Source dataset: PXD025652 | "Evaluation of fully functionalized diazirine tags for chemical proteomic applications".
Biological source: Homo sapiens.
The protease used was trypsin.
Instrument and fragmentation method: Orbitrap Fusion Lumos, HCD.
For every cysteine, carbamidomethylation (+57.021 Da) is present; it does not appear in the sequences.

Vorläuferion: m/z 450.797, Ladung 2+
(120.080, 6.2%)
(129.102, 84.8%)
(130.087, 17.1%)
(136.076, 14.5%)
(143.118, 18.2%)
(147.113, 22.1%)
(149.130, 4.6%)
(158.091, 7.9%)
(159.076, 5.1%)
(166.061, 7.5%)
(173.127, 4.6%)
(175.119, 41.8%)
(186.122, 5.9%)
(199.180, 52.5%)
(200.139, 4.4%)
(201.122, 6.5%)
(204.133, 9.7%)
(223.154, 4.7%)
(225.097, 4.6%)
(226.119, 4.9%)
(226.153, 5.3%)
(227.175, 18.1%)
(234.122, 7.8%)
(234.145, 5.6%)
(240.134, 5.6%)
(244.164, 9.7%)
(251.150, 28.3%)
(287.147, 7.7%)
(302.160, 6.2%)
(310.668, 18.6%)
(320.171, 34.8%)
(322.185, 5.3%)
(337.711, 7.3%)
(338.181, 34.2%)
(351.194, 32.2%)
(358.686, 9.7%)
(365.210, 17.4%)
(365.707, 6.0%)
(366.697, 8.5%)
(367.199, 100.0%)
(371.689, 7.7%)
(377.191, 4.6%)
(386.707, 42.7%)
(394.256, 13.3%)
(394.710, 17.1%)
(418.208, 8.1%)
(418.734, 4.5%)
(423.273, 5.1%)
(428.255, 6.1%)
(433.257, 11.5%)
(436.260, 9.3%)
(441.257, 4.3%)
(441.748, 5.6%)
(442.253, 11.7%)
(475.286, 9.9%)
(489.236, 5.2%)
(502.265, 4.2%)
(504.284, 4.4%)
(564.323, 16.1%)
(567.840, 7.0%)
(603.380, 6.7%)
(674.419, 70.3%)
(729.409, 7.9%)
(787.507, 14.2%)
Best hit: IIAKLQSK
ID confidence: 99%
Modified residues: none
Calculated mass: 899.5804 Da
Share of listed intensity explained: 32%
Protein match: ATP-dependent RNA helicase DHX15 (DHX15, O43143)
Residues: 783-790
Protein's organism: Homo sapiens
Neutral mass: 899.579 Da
Peak identities:
(120.080, 6.2%) = unknown
(129.102, 84.8%) = y1-H2O
(130.087, 17.1%) = y1-NH3
(136.076, 14.5%) = unknown
(143.118, 18.2%) = unknown
(147.113, 22.1%) = y1
(149.130, 4.6%) = unknown
(158.091, 7.9%) = unknown
(159.076, 5.1%) = unknown
(166.061, 7.5%) = unknown
(173.127, 4.6%) = unknown
(175.119, 41.8%) = unknown
(186.122, 5.9%) = unknown
(199.180, 52.5%) = a2
(200.139, 4.4%) = unknown
(201.122, 6.5%) = unknown
(204.133, 9.7%) = unknown
(223.154, 4.7%) = unknown
(225.097, 4.6%) = unknown
(226.119, 4.9%) = unknown
(226.153, 5.3%) = unknown
(227.175, 18.1%) = b2
(234.122, 7.8%) = unknown
(234.145, 5.6%) = y2
(240.134, 5.6%) = unknown
(244.164, 9.7%) = unknown
(251.150, 28.3%) = unknown
(287.147, 7.7%) = unknown
(302.160, 6.2%) = unknown
(310.668, 18.6%) = unknown
(320.171, 34.8%) = unknown
(322.185, 5.3%) = unknown
(337.711, 7.3%) = y6++
(338.181, 34.2%) = unknown
(351.194, 32.2%) = unknown
(358.686, 9.7%) = unknown
(365.210, 17.4%) = unknown
(365.707, 6.0%) = unknown
(366.697, 8.5%) = unknown
(367.199, 100.0%) = unknown
(371.689, 7.7%) = unknown
(377.191, 4.6%) = unknown
(386.707, 42.7%) = unknown
(394.256, 13.3%) = y7++
(394.710, 17.1%) = unknown
(418.208, 8.1%) = unknown
(418.734, 4.5%) = unknown
(423.273, 5.1%) = unknown
(428.255, 6.1%) = unknown
(433.257, 11.5%) = unknown
(436.260, 9.3%) = unknown
(441.257, 4.3%) = unknown
(441.748, 5.6%) = unknown
(442.253, 11.7%) = unknown
(475.286, 9.9%) = y4
(489.236, 5.2%) = unknown
(502.265, 4.2%) = unknown
(504.284, 4.4%) = unknown
(564.323, 16.1%) = unknown
(567.840, 7.0%) = unknown
(603.380, 6.7%) = y5
(674.419, 70.3%) = y6
(729.409, 7.9%) = unknown
(787.507, 14.2%) = y7